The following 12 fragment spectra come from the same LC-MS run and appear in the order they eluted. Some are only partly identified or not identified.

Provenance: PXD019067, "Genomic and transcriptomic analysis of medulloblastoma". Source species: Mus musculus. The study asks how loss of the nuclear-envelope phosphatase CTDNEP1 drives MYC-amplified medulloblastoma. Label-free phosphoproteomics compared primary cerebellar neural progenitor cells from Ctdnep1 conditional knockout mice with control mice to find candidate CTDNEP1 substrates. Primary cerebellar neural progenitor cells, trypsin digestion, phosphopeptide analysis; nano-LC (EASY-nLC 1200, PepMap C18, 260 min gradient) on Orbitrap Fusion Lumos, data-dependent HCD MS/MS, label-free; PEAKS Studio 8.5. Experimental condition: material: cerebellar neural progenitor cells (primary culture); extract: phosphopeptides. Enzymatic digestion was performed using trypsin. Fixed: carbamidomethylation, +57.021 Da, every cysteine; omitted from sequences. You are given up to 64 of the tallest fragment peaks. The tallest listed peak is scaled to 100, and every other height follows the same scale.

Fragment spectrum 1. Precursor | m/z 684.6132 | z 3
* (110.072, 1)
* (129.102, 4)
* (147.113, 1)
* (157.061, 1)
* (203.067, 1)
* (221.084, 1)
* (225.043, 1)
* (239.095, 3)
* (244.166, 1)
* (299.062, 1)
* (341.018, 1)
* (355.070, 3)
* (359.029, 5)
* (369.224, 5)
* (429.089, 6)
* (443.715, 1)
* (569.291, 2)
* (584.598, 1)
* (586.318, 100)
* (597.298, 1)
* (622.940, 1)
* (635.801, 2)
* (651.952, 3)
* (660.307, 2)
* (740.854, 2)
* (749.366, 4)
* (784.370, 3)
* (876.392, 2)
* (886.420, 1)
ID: SDS(+79.97)DSGTELGHHPGGPMYK - 0.85
Precursor error: +4.2 ppm
Intensity explained: 15%
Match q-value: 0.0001
Observed mass: 2050.818 Da
Order not fixed by the main ion series: S1-D2, S3-D4, G6-E8, L9-H11, P13-Y18
Annotation: 110.072 H immonium; 129.102 y1-H2O; 147.113 y1; 203.067 b2; 443.715 y8^2; 597.298 y11^2; 651.952 p-H3PO4^3; 740.854 y14^2; 749.366 y7; 784.370 y15^2; 876.392 y17-H3PO4^2; 886.420 y8

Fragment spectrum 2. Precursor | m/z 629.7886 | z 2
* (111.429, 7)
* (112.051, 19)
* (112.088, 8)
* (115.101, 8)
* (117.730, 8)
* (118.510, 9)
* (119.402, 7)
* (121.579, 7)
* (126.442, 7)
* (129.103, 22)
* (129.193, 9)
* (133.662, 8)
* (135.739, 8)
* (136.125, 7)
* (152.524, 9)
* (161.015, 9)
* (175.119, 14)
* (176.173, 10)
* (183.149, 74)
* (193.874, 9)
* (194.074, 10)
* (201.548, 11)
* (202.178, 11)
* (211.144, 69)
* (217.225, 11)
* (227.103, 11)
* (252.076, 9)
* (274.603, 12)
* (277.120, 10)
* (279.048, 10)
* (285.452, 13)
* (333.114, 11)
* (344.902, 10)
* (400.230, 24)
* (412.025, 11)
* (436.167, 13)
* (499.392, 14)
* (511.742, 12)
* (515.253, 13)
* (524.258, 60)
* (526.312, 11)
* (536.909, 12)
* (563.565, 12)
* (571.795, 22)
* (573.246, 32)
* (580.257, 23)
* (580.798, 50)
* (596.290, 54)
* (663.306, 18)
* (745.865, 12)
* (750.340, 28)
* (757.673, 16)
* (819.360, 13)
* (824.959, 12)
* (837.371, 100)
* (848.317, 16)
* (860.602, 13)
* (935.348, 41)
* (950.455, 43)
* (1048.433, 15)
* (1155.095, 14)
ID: LPISSGS(+79.97)TSSSR - 0.30; or LPISSGSTS(+79.97)SSR - 0.20; or LPISSGSTSSS(+79.97)R - 0.20; or LPISSGSTSS(+79.97)SR - 0.15
Observed mass: 1257.563 Da
Annotation, taking the likeliest candidate: 112.088 R-NH3 immonium; 175.119 y1; 183.149 a2; 211.144 b2; 524.258 y11-H3PO4^2; 573.246 y11^2; 580.798 p-H3PO4^2; 663.306 y7-H3PO4; 750.340 y8-H3PO4; 837.371 y9-H3PO4; 848.317 y8; 935.348 y9; 950.455 y10-H3PO4; 1048.433 y10

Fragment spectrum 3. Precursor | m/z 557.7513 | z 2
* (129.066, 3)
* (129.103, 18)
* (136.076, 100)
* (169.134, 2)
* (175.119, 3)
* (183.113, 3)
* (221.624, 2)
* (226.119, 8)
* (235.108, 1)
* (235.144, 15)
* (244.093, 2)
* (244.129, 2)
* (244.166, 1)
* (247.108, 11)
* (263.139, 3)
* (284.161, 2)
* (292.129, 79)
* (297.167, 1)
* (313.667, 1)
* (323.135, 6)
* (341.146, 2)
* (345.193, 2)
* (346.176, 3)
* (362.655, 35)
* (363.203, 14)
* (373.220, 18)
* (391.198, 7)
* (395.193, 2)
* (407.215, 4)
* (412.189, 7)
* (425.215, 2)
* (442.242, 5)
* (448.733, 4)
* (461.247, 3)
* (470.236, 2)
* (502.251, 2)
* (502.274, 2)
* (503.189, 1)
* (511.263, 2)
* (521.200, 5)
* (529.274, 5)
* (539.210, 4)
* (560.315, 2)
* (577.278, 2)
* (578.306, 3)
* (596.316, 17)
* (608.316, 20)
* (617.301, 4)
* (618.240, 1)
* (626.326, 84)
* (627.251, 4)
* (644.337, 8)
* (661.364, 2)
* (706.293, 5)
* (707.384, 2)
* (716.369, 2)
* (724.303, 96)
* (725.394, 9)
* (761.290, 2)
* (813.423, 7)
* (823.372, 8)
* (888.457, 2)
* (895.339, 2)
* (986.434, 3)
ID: GAYVPSS(+79.97)PTR - 0.98
Precursor error: +2.2 ppm
Intensity explained: 75%
Observed mass: 1113.488 Da
Order not fixed by the main ion series: G1-A2, S6-S7, P8-T9
Annotation: 129.066 b2; 136.076 Y immonium; 175.119 y1; 235.108 internal AY; 235.144 internal YV-CO; 263.139 internal YV; 284.161 internal VPS; 292.129 b3; 313.667 y6-H3PO4^2; 362.655 y6^2; 363.203 y7-H3PO4^2; 373.220 y3; 391.198 b4; 412.189 y7^2; 442.242 y4-H3PO4; 470.236 b5-H2O; 529.274 y5-H3PO4; 626.326 y6-H3PO4; 627.251 y5; 706.293 y6-H2O; 724.303 y6; 725.394 y7-H3PO4; 823.372 y7; 888.457 y8-H3PO4; 986.434 y8
Probably co-isolated: ISTPVDVNNR (2+), giving 502.274 y4; 617.301 y5; 716.369 y6; 813.423 y7

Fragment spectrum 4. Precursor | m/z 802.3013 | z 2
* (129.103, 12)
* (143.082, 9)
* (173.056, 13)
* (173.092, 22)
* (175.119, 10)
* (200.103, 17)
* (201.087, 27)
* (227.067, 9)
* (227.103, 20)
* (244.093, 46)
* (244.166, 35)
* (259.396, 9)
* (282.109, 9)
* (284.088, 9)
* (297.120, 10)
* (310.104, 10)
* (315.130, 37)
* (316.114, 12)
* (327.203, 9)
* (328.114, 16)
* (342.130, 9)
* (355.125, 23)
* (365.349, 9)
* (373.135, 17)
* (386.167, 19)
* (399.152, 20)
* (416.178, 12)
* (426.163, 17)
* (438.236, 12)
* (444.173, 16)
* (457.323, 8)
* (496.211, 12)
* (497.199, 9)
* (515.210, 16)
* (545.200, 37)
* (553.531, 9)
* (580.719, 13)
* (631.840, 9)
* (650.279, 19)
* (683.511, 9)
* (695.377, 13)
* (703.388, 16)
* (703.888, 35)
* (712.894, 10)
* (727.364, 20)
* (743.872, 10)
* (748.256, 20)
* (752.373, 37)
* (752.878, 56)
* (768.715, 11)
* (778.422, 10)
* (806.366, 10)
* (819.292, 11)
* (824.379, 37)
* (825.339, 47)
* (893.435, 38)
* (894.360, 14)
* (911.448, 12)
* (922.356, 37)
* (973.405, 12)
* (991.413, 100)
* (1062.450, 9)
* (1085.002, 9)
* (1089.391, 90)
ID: AEDGAAPS(+79.97)PSSET(+79.97)PK - 0.90; or AEDGAAPS(+79.97)PSS(+79.97)ETPK - 0.05
Precursor error: +1.8 ppm
Intensity explained: 53%
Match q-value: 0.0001
Observed mass: 1602.588 Da
Order not fixed by the main ion series: A1-E2, P7-S8, P9-T13, P14-K15
Annotation, taking the likeliest candidate: 129.103 y1-H2O; 143.082 internal AA; 173.056 internal DG; 173.092 a2; 200.103 internal GAA; 201.087 b2; 244.093 internal DGA; 244.166 y2; 315.130 internal DGAA; 316.114 b3; 327.203 y3-H3PO4; 355.125 b4-H2O; 373.135 b4; 416.178 a5; 426.163 b5-H2O; 444.173 b5; 496.211 y9-H3PO4^2; 497.199 b6-H2O; 515.210 b6; 545.200 y9^2; 580.719 y10^2; 727.364 y7-H3PO4; 825.339 y7; 894.360 y8-H3PO4; 991.413 y9-H3PO4; 1062.450 y10-H3PO4; 1089.391 y9

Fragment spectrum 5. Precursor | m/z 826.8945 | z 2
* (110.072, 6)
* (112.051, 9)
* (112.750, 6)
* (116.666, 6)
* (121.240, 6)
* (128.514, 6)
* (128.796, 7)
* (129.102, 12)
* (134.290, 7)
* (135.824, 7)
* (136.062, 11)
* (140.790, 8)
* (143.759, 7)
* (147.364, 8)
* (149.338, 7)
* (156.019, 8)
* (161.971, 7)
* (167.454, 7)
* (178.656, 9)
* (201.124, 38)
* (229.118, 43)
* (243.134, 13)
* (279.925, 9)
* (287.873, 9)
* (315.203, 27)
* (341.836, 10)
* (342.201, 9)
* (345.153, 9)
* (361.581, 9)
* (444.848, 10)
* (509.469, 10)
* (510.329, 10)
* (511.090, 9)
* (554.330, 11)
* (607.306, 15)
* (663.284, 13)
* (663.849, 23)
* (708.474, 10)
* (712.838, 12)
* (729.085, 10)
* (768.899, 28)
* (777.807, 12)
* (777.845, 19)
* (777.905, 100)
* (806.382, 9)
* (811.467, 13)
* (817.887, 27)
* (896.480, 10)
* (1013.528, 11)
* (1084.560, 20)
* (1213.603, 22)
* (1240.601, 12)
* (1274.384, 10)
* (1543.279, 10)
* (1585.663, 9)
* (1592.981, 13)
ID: EVIEASDKEGLS(+79.97)PAK - 0.98
Precursor error: +2.3 ppm
Intensity explained: 52%
Observed mass: 1651.774 Da
Order not fixed by the main ion series: E1-V2, E4-S12, P13-K15
Annotation: 129.102 y1-H2O; 201.124 a2; 229.118 b2; 243.134 internal IE; 315.203 y3; 342.201 b3; 554.330 y6-H3PO4; 607.306 y12-H3PO4^2; 663.849 y13-H3PO4^2; 712.838 y13^2; 777.905 p-H3PO4^2; 811.467 y8-H3PO4; 817.887 p-H2O^2; 1013.528 y10-H3PO4; 1084.560 y11-H3PO4; 1213.603 y12-H3PO4; 1240.601 b12-H3PO4

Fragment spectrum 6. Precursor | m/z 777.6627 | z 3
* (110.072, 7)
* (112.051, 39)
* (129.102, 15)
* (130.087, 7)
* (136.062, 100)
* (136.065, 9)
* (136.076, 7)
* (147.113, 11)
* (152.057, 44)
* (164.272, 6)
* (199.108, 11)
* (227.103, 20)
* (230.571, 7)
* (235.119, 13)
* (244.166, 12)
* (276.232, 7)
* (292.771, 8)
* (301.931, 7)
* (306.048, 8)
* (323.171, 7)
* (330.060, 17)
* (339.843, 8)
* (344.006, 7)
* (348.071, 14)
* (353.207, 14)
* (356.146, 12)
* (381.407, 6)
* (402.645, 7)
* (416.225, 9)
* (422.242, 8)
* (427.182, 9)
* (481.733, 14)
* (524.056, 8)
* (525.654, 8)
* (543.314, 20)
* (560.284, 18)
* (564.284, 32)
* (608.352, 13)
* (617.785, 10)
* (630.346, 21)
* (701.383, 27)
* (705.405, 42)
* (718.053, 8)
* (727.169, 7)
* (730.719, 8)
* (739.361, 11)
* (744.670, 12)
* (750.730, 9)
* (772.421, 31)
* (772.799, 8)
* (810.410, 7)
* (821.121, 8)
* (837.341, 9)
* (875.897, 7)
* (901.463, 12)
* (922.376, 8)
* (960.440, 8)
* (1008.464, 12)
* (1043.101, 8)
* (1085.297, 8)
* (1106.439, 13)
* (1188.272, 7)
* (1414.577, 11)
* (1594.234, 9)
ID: SS(+79.97)PKEEVAS(+79.97)EPEEAASPTTPK - 0.65; or S(+79.97)SPKEEVAS(+79.97)EPEEAASPTTPK - 0.30
Observed mass: 2329.966 Da
Annotation, taking the likeliest candidate: 129.102 y1-H2O; 130.087 y1-NH3; 147.113 y1; 244.166 y2; 356.146 internal EPE; 427.182 internal PEEA; 543.314 y5; 564.284 y11^2; 630.346 y6; 701.383 y7; 739.361 b7-H3PO4; 772.421 y8; 837.341 b7; 901.463 y9; 1106.439 b10-H3PO4

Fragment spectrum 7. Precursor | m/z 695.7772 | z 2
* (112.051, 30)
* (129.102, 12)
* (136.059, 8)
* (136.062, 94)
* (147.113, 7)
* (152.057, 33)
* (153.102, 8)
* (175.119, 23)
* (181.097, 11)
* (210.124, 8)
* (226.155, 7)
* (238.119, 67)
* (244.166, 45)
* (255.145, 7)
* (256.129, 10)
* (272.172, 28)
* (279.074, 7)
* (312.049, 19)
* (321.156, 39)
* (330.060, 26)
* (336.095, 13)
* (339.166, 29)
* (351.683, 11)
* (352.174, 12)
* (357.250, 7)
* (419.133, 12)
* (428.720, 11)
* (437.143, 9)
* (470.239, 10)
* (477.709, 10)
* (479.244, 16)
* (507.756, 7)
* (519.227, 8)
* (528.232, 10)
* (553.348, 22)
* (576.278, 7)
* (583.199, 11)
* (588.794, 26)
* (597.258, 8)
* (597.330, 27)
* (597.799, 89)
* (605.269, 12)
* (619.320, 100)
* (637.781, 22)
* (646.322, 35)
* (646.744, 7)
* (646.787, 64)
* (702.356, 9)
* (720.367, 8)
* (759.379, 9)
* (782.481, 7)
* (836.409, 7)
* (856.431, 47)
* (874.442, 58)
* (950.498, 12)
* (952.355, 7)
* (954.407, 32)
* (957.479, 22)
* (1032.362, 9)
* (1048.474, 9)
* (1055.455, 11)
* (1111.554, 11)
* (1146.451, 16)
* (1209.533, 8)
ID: T(+79.97)PGTPGT(+79.97)PSYPR - 0.99
Precursor error: +2.3 ppm
Intensity explained: 45%
Observed mass: 1389.540 Da
Order not fixed by the main ion series: P5-T7, P8-Y10
Annotation: 175.119 y1; 181.097 b2-H3PO4; 238.119 b3-H3PO4; 255.145 y2-NH3; 256.129 internal PGT; 272.172 y2; 279.074 b2; 336.095 b3; 339.166 b4-H3PO4; 351.683 y6-H3PO4^2; 419.133 b4-H2O; 428.720 y8-H3PO4^2; 437.143 b4; 477.709 y8^2; 479.244 y9-H3PO4^2; 507.756 y10-H3PO4^2; 519.227 y9-H2O^2; 528.232 y9^2; 605.269 y11^2; 619.320 y5; 646.787 p-H3PO4^2; 702.356 y6-H3PO4; 759.379 y7-H3PO4; 856.431 y8-H3PO4; 954.407 y8; 957.479 y9-H3PO4; 1055.455 y9; 1111.554 y11-H3PO4; 1209.533 y11

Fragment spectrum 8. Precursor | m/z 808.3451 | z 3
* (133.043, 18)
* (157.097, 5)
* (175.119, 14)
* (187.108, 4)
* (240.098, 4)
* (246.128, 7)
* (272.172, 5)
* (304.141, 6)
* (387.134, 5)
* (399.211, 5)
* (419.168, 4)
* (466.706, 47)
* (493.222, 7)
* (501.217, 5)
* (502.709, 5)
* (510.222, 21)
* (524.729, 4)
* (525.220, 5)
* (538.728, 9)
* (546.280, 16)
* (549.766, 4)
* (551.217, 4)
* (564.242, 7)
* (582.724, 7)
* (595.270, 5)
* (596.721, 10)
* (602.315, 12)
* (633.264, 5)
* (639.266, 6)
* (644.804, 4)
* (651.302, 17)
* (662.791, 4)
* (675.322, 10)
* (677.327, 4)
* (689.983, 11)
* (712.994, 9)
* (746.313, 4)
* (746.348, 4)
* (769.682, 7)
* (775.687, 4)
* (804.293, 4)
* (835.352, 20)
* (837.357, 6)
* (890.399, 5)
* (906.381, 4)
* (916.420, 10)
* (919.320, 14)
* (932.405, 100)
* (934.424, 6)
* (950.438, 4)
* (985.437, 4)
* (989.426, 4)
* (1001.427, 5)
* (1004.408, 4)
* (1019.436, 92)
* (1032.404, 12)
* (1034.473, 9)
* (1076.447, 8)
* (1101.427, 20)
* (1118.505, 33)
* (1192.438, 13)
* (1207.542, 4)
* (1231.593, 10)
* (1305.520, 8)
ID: STS(+79.97)PHDVDLCLVSPCEFSHR - 0.65; or S(+79.97)TSPHDVDLCLVSPCEFSHR - 0.20; or ST(+79.97)SPHDVDLCLVSPCEFSHR - 0.15
Observed mass: 2422.013 Da
Annotation, taking the likeliest candidate: 133.043 C(cam) immonium; 175.119 y1; 187.108 internal VS; 387.134 internal PCE; 399.211 y3; 466.706 y7^2; 501.217 y8-H2O^2; 510.222 y8^2; 546.280 y4; 564.242 internal PHDVD; 596.721 b10^2; 675.322 y5; 677.327 internal PHDVDL; 689.983 y17^3; 746.313 b13^2; 775.687 p-H3PO4^3; 804.293 b7; 835.352 y6; 919.320 b8; 932.405 y7; 934.424 b9-H3PO4; 1001.427 y8-H2O; 1004.408 a9; 1019.436 y8; 1032.404 b9; 1034.473 y17^2; 1118.505 y9; 1192.438 b10; 1207.542 b11-H3PO4; 1231.593 y10; 1305.520 b11

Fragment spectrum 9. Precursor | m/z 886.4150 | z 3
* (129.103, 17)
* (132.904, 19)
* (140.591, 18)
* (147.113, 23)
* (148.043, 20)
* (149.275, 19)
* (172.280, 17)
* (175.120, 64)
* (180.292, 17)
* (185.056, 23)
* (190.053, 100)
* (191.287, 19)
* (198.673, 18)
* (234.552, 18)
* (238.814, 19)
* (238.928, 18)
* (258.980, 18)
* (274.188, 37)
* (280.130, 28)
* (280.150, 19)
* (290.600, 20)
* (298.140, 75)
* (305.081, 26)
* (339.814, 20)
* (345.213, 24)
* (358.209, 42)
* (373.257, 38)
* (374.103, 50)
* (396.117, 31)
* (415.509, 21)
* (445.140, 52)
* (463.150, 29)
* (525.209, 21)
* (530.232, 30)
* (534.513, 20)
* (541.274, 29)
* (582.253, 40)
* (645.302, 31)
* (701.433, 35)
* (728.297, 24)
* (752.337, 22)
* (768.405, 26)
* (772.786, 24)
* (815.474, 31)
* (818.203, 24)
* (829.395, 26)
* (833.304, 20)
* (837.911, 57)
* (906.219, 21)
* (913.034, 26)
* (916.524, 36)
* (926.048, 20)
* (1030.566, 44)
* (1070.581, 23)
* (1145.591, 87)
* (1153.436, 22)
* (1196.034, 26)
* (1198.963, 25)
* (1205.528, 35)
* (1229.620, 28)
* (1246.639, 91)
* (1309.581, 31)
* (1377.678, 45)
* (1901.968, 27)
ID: M(+15.99)QAGQIPGQSPDPPS(+79.97)PGTGSVNIPTK - 0.40; or M(+15.99)QAGQIPGQS(+79.97)PDPPSPGTGSVNIPTK - 0.20
Observed mass: 2656.223 Da
Annotation, taking the likeliest candidate: 129.103 y1-H2O; 147.113 y1; 345.213 y3; 645.302 b6; 815.474 y8; 916.524 y9; 1070.581 y11

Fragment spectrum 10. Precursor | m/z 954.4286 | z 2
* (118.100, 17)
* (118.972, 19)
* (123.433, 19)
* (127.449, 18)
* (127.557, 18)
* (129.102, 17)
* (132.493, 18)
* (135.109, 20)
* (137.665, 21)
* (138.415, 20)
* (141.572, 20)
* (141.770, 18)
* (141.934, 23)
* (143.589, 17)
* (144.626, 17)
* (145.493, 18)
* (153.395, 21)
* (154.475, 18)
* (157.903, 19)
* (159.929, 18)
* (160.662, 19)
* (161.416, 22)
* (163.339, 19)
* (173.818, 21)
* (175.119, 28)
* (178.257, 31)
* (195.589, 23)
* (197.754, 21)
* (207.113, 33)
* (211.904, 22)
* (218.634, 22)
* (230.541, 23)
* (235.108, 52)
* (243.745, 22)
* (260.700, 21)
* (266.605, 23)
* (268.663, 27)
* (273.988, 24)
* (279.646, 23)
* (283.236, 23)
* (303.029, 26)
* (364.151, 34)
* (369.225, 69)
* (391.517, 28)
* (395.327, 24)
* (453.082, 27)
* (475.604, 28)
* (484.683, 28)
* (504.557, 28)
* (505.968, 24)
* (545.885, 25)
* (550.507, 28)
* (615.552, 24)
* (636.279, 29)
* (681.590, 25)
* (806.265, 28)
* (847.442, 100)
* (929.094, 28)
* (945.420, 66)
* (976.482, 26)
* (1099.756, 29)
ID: SFEVEEIEPPNST(+79.97)PPR - 0.70; or SFEVEEIEPPNS(+79.97)TPPR - 0.20
Observed mass: 1906.843 Da
Annotation, taking the likeliest candidate: 175.119 y1; 207.113 a2; 235.108 b2; 364.151 b3; 369.225 y3; 847.442 y8-H3PO4; 945.420 y8; 976.482 y9-H3PO4

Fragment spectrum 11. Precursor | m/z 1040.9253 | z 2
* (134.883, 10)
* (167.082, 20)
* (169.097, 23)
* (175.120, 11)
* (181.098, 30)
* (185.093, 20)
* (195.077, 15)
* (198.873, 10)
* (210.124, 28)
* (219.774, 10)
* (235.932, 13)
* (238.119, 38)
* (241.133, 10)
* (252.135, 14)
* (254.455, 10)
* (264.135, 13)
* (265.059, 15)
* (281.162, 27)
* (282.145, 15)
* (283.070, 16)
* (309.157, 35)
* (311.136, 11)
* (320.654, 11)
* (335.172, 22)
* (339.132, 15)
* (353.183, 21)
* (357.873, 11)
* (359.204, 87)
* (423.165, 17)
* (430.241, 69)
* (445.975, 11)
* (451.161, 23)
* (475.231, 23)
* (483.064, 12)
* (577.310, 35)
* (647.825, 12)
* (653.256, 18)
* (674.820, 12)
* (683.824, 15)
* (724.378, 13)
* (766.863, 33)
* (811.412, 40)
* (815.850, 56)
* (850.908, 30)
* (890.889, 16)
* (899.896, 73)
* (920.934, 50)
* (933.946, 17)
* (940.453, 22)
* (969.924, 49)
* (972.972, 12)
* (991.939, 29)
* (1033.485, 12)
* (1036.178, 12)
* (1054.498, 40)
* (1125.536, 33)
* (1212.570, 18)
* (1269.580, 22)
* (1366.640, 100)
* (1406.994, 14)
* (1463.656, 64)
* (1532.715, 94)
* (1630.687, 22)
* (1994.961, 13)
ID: TT(+79.97)PAPS(+79.97)PGSANESFFAPSR - 0.95
Precursor error: +1.0 ppm
Intensity explained: 60%
Observed mass: 2079.836 Da
Order not fixed by the main ion series: T1-T2, P3-A4, P5-S6, P17-S18
Annotation: 169.097 internal PA; 175.120 y1; 185.093 b2-H3PO4; 265.059 b2-H2O; 282.145 b3-H3PO4; 283.070 b2; 353.183 b4-H3PO4; 359.204 y3; 423.165 a4; 430.241 y4; 451.161 b4; 577.310 y5; 674.820 y13-H2O^2; 683.824 y13^2; 724.378 y6; 766.863 y15-H3PO4^2; 811.412 y7; 815.850 y15^2; 850.908 y17-H3PO4^2; 890.889 y17-H2O^2; 899.896 y17^2; 940.453 y8; 991.939 p-H3PO4^2; 1054.498 y9; 1125.536 y10; 1212.570 y11; 1269.580 y12; 1366.640 y13; 1532.715 y15-H3PO4; 1630.687 y15

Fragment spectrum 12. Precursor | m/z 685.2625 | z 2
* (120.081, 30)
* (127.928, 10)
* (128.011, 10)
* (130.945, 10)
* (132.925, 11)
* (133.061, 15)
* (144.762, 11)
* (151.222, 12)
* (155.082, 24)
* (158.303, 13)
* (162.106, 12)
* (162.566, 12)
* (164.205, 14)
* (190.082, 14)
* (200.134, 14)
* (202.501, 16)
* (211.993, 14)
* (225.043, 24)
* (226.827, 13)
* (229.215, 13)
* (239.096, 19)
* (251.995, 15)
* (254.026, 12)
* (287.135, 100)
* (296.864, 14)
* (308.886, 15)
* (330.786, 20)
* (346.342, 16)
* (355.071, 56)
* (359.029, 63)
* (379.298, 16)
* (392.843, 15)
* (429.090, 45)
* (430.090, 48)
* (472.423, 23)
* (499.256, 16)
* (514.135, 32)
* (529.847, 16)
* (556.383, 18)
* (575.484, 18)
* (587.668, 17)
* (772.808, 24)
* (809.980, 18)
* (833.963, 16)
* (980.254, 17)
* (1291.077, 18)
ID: (-17.03)-QPSCSYS(+79.97)PLPGN - 0.70; or (-17.03)-QPSCS(+79.97)YSPLPGN - 0.10
Observed mass: 1368.510 Da
Annotation, taking the likeliest candidate: 133.061 y1; 190.082 y2; 287.135 y3